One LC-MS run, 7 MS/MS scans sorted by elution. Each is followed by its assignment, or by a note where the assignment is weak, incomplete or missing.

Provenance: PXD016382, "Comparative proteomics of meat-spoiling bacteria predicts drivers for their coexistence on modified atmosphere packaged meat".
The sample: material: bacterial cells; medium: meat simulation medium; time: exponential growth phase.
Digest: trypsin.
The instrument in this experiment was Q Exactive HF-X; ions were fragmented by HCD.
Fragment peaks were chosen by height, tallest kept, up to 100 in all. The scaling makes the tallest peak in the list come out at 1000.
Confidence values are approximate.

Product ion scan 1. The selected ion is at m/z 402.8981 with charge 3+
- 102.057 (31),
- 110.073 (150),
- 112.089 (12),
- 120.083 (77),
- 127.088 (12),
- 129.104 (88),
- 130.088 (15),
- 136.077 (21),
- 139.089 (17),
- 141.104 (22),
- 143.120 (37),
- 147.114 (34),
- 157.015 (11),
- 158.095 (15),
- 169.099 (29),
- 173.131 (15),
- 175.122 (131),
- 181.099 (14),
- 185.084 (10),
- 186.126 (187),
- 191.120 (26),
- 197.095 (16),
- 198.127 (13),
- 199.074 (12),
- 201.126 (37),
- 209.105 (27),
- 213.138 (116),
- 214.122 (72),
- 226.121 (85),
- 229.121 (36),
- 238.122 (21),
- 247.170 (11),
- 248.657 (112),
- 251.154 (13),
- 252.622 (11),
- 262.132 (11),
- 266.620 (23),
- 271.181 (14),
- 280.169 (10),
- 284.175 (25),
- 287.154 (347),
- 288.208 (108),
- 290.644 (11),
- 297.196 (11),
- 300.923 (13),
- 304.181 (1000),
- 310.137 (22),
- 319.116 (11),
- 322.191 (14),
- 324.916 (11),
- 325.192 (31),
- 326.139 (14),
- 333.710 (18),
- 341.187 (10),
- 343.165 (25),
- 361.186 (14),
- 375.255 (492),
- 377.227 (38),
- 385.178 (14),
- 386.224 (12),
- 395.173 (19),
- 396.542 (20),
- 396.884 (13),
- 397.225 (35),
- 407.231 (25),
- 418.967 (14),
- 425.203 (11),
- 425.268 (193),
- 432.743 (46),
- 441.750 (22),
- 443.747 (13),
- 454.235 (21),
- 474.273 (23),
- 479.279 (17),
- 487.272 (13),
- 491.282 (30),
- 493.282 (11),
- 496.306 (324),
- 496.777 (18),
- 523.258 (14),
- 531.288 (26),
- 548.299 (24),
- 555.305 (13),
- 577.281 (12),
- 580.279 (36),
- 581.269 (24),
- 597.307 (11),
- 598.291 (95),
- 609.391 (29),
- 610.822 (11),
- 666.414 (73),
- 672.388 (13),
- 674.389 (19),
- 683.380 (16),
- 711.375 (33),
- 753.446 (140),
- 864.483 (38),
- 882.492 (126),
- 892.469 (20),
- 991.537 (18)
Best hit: KN(-nh3)VESGIAHIR
ID confidence: 75%
Not ruled out: n/a
Peak labels: y_4 = 496.306 | y_3 = 425.268 | imm(H) = 110.073 | y_7 = 753.446 | y_1 = 175.122 | y_8 = 882.492 | y_3++ = 213.138 | y_4++ = 248.657 | y_2 = 288.208 | b_6 = 598.291 | b_2 = 226.121 | y_6 = 666.414 | y_8-H2O++ = 432.743 | y_7++ = 377.227 | y_8-H2O = 864.483 | b_6-H2O = 580.279 | precursor-NH3+++ = 397.225 | b_7 = 711.375 | b_3 = 325.192 | imm(E) = 102.057 | y_9++ = 491.282 | y_5 = 609.391 | b_6-NH3 = 581.269 | y_8++ = 441.750 | b_4 = 454.235 | y_6++ = 333.710 | y_4-NH3 = 479.279 | a_7 = 683.380 | y_1-NH3 = 158.095 | b_5-H2O = 523.258 | N(-nh3)VE internal = 326.139 | IAH internal = 322.191 | y_2-NH3 = 271.181 | a_2 = 198.127 | imm(R-NH3) = 112.089 | b_5-H2O++ = 262.132 | b_6-H2O++ = 290.644 | a_3 = 297.196

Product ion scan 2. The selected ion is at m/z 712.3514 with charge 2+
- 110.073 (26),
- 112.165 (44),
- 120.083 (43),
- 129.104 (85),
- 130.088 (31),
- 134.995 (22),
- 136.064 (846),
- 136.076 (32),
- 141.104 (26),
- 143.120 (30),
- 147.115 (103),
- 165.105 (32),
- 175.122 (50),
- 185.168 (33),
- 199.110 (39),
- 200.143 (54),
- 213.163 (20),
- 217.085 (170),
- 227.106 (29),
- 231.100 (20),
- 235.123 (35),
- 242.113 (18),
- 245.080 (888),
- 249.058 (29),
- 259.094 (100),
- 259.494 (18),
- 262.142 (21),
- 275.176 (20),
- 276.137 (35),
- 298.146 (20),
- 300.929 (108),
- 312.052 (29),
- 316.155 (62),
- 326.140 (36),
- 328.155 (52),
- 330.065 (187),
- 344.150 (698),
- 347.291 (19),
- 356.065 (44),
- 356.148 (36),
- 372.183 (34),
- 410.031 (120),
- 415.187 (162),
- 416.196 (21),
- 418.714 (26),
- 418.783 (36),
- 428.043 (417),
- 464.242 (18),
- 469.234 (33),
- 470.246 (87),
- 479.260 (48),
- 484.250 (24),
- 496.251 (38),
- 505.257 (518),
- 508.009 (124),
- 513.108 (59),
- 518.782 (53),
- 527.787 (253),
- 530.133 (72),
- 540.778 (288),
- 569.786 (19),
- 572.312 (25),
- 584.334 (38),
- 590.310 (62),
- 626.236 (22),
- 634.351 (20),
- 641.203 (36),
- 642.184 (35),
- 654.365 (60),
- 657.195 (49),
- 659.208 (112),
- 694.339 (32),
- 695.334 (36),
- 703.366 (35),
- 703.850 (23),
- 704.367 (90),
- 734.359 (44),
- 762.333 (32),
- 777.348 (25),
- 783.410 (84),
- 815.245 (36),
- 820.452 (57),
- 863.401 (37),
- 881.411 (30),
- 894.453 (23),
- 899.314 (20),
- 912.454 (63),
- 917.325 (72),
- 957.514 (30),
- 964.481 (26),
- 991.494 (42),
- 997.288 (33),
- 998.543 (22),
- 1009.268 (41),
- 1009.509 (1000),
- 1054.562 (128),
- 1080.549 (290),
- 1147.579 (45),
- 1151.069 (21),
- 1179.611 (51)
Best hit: DEVAPEELAH(cam)EK
ID confidence: 50%
Not ruled out: DEVAPEELAHE(cam)K (confidence 25%)
Peak labels, taking the likeliest candidate: y_8 = 1009.509 | b_2 = 245.080 | b_3 = 344.150 | y_8++ = 505.257 | y_9 = 1080.549 | y_9++ = 540.778 | a_2 = 217.085 | b_4 = 415.187 | y_1 = 147.115 | EE internal = 259.094 | y_3 = 470.246 | y_1-H2O = 129.104 | y_6 = 783.410 | y_7 = 912.454 | a_3 = 316.155 | y_10++ = 590.310 | y_5 = 654.365 | y_10 = 1179.611 | PEELAH(cam) internal = 734.359 | y_8-H2O = 991.494 | PE-CO internal = 199.110 | y_8-H2O++ = 496.251 | PEE internal = 356.148 | b_3-H2O = 326.140 | EEL internal = 372.183 | PEEL internal = 469.234 | y_1-NH3 = 130.088 | PE internal = 227.106 | imm(H) = 110.073 | EE-CO internal = 231.100 | APE internal = 298.146

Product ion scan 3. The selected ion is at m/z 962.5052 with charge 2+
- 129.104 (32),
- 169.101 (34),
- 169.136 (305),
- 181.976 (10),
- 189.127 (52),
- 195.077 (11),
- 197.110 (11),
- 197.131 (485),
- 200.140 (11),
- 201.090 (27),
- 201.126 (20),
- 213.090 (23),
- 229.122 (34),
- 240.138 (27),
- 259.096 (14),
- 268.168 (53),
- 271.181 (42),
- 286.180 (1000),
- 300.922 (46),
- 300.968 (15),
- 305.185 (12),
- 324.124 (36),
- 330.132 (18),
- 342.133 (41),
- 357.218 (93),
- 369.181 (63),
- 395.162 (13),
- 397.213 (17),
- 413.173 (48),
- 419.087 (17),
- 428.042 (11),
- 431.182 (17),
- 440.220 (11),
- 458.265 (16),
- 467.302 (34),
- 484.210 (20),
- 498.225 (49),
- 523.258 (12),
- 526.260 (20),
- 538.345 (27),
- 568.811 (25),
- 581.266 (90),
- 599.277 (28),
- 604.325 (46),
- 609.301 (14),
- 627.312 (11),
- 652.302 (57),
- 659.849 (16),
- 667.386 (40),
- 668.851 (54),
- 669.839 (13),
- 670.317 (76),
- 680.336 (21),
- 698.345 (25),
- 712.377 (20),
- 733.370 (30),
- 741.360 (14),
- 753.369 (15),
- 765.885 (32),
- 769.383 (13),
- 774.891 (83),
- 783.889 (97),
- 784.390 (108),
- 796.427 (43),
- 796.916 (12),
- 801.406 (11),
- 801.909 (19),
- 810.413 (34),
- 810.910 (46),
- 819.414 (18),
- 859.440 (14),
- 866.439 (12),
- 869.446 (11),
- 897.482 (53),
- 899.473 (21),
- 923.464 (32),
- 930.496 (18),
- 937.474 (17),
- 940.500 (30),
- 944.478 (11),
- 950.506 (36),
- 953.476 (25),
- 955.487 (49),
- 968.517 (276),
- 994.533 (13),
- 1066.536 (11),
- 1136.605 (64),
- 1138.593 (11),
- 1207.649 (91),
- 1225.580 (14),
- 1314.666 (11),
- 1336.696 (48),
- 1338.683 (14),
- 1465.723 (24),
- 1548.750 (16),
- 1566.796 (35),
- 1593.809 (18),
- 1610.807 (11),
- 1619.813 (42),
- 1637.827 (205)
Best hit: no reliable match

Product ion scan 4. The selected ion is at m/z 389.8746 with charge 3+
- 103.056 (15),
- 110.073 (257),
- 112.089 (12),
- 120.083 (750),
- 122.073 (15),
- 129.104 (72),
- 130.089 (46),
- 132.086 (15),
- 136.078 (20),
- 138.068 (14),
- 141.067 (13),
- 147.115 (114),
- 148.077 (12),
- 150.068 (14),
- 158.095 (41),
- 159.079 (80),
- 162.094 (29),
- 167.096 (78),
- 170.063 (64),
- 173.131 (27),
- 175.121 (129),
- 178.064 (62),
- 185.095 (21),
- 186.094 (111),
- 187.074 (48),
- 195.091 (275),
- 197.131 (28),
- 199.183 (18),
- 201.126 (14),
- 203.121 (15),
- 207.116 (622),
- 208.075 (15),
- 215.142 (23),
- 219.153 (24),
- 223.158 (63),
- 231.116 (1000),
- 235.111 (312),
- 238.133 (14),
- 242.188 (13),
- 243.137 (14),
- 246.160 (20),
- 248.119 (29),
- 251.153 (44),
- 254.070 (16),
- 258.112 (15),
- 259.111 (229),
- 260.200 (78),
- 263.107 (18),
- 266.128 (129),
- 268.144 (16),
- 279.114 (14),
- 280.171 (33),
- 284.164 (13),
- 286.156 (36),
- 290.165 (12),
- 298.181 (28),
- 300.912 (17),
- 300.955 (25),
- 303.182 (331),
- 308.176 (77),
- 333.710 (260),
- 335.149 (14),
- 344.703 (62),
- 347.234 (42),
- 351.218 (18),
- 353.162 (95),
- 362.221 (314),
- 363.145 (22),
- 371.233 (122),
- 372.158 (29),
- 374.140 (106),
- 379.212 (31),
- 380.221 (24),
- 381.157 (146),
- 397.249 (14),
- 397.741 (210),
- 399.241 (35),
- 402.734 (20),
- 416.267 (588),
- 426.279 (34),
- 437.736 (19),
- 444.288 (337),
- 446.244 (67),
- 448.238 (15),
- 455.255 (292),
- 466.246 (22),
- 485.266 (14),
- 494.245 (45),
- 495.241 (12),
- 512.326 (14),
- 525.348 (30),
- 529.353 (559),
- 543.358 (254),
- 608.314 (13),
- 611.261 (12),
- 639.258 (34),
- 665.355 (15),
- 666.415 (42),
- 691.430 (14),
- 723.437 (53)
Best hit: EFD(-h2o)AGHILGAR
ID confidence: 45%
Not ruled out: E(-h2o)FDAGHILGAR (confidence 45%)
Peak labels, taking the likeliest candidate: imm(F) = 120.083 | y_4 = 416.267 | y_5 = 529.353 | y_3 = 303.182 | y_7++ = 362.221 | GH internal = 195.091 | y_6++ = 333.710 | imm(H) = 110.073 | b_2-H2O = 259.111 | y_8++ = 397.741 | y_1 = 175.121 | AGH internal = 266.128 | b_3 = 374.140 | GH-CO internal = 167.096 | GHI internal = 308.176 | HI-CO internal = 223.158 | y_7 = 723.437 | HI internal = 251.153 | y_6 = 666.415 | y_1-NH3 = 158.095 | y_3-NH3 = 286.156 | y_4-NH3 = 399.241 | b_6 = 639.258 | AGHI internal = 379.212 | D(-h2o)AGH internal = 363.145 | y_2 = 246.160 | y_9-NH3++ = 437.736 | y_5-NH3 = 512.326 | imm(R-NH3) = 112.089

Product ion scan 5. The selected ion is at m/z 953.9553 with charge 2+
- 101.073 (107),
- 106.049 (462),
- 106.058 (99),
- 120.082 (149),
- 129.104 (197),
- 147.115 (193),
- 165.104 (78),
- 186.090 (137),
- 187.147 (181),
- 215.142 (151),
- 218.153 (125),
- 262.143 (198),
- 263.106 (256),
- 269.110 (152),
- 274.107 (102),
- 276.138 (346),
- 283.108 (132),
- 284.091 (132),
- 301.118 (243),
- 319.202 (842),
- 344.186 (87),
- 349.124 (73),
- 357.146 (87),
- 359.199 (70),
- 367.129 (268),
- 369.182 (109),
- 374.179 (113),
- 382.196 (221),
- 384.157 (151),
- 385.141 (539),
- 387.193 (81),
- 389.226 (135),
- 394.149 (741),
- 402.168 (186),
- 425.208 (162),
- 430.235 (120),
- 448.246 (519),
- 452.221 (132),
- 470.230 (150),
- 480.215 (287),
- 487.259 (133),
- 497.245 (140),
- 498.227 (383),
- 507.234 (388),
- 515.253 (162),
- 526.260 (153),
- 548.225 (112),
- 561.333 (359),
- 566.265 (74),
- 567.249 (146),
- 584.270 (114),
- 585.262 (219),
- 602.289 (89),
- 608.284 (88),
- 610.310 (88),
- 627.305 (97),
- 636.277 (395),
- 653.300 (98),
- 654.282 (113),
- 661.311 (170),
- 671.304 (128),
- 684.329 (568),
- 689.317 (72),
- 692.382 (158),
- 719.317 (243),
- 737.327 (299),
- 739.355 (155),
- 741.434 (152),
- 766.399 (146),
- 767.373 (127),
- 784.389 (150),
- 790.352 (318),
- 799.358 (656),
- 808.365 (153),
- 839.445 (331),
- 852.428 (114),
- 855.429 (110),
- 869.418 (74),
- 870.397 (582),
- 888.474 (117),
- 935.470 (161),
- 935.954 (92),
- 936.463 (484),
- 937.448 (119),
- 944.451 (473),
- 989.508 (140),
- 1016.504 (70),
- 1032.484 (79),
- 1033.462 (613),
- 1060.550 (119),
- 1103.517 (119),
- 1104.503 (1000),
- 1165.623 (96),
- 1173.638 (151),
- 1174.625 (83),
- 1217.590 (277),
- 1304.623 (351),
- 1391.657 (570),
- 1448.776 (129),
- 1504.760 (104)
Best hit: QGDTLSSIAYAN(deam)GTTYDK picked at isotope +1
ID confidence: 90%
Not ruled out: n/a
Peak labels: y_10 = 1104.503 | y_7 = 799.358 | y_9 = 1033.462 | y_8 = 870.397 | y_13 = 1391.657 | y_6 = 684.329 | b_4-NH3 = 385.141 | precursor-H2O++ = 944.451 | b_5-NH3 = 498.227 | y_12 = 1304.623 | y_11 = 1217.590 | b_3 = 301.118 | b_6-NH3 = 585.262 | y_2 = 262.143 | y_1-H2O = 129.104 | y_1 = 147.115 | b_4 = 402.168 | TL-CO internal = 187.147 | y_3 = 425.208 | b_5 = 515.253 | y_4 = 526.260 | b_4-H2O = 384.157 | TL internal = 215.142 | b_8-H2O = 784.389 | b_5-H2O = 497.245 | b_2 = 186.090 | a_5 = 487.259 | b_3-NH3 = 284.091 | b_3-H2O = 283.108 | b_7-H2O = 671.304 | b_6-H2O = 584.270 | b_9-H2O = 855.429 | a_1 = 101.073 | GDT internal = 274.107 | y_5 = 627.305 | b_6 = 602.289 | GDTL internal = 387.193 | b_7 = 689.317 | SSIA internal = 359.199

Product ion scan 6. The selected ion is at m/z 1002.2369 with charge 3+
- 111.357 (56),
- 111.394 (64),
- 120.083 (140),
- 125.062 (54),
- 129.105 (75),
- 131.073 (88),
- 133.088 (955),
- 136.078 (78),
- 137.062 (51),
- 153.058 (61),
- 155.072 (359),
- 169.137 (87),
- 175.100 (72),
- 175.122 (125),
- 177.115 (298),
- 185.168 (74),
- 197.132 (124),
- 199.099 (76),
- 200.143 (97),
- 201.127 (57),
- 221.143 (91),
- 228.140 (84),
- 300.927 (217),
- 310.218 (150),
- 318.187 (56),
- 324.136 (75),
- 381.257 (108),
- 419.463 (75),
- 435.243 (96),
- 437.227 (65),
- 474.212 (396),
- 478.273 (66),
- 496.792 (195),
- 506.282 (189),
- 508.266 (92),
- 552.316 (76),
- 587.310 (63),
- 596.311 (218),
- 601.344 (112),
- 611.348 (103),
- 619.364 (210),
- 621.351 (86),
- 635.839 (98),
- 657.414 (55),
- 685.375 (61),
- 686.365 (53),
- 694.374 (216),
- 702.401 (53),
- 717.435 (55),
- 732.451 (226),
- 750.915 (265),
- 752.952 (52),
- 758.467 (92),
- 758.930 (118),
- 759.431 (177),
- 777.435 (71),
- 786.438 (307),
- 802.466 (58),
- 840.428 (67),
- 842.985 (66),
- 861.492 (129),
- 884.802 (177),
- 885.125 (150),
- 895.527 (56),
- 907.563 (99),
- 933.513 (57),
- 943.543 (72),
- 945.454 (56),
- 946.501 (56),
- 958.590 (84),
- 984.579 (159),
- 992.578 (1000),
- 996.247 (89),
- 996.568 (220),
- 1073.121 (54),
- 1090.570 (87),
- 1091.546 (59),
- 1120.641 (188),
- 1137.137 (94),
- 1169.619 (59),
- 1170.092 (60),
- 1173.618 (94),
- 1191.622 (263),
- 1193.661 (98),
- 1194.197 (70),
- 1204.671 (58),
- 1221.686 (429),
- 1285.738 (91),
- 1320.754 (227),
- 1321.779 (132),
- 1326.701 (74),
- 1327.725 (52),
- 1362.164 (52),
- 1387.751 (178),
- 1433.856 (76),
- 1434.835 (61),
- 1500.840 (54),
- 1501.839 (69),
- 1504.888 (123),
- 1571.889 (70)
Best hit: no confident match

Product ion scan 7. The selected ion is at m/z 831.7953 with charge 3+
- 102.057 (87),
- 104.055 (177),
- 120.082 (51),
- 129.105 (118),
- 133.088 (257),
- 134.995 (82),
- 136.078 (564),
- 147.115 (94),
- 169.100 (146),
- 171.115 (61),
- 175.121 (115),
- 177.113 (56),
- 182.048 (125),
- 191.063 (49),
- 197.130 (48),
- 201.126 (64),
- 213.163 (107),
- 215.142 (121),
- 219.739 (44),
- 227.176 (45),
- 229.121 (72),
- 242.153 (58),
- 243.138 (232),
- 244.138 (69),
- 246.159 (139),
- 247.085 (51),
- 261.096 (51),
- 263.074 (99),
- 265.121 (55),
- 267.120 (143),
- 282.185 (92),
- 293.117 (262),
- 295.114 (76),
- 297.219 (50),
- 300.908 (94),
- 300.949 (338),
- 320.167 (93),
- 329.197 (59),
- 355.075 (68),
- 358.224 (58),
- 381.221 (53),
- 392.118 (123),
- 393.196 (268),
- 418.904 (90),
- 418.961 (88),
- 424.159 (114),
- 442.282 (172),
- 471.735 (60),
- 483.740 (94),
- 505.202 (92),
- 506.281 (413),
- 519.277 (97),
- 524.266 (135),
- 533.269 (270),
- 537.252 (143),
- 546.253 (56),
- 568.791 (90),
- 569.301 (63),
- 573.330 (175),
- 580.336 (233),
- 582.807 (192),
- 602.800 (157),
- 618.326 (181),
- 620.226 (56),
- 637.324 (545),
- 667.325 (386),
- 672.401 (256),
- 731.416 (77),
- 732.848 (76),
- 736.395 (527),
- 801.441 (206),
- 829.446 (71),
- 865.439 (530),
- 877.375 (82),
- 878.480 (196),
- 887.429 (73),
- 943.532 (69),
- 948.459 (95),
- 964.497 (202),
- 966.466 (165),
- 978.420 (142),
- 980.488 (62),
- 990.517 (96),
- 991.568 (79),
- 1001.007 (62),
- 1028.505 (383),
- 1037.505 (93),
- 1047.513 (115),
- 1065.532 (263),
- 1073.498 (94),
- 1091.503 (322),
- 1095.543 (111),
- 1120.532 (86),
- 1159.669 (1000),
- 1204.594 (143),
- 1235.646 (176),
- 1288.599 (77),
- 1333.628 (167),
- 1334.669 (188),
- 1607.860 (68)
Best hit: VPSHTEIDSVVAVPALFLQEVSR
ID confidence: 99%
Not ruled out: n/a
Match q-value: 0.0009
Peak labels: y_10 = 1159.669 | b_10++ = 533.269 | b_10 = 1065.532 | y_10++ = 580.336 | y_7 = 878.480 | b_11++ = 582.807 | y_5 = 618.326 | b_12 = 1235.646 | b_9 = 966.466 | b_10-H2O++ = 524.266 | y_1 = 175.121 | b_10-H2O = 1047.513 | b_9-H2O = 948.459 | b_9++ = 483.740 | PAL internal = 282.185 | imm(E) = 102.057 | y_8 = 991.568 | y_6 = 731.416 | y_2-H2O = 244.138 | imm(F) = 120.082 | b_2 = 197.130